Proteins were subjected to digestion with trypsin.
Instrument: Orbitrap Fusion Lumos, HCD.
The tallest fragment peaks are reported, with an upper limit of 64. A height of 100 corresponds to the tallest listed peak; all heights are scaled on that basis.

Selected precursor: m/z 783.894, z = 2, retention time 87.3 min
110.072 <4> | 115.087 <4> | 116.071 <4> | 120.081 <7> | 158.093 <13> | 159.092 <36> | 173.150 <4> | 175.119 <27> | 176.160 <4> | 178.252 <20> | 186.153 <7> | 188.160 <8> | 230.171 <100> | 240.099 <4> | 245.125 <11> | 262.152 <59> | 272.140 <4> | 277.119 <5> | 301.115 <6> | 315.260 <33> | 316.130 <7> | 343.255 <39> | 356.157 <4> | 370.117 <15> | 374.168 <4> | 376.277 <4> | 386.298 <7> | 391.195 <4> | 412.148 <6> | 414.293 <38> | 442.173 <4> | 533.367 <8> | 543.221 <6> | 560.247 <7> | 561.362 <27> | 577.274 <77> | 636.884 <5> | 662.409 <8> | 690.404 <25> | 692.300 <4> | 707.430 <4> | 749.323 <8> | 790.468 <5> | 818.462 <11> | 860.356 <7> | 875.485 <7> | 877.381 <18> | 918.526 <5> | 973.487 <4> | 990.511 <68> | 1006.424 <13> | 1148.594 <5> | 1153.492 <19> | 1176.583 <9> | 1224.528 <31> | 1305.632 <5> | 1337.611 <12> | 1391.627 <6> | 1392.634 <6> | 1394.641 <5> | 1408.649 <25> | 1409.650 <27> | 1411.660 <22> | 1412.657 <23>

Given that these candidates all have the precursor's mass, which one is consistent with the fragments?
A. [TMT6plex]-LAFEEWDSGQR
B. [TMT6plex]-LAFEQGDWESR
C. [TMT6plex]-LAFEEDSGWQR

[TMT6plex]-LAFEQGDWESR, option B.

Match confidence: near certain
Ions assigned:
  120.08 immonium F
  158.09 y1-NH3
  159.09 immonium W
  175.12 y1
  230.17 intact tag
  245.13 y2-NH3
  262.15 y2
  277.12 internal-FE
  301.12 internal-QGD
  315.26 a1
  316.13 internal-WE
  343.26 b1
  374.17 y3-NH3
  386.30 a2
  391.20 y3
  414.29 b2
  533.37 a3
  560.25 y4-NH3
  561.36 b3
  577.27 y4
  662.41 a4
  690.40 b4
  692.30 y5
  749.32 y6
  790.47 a5
  818.46 b5
  860.36 y7-NH3
  875.49 b6
  877.38 y7
  973.49 b7-NH3
  990.51 b7
  1006.42 y8
  1148.59 a8
  1153.49 y9
  1176.58 b8
  1224.53 y10
  1305.63 b9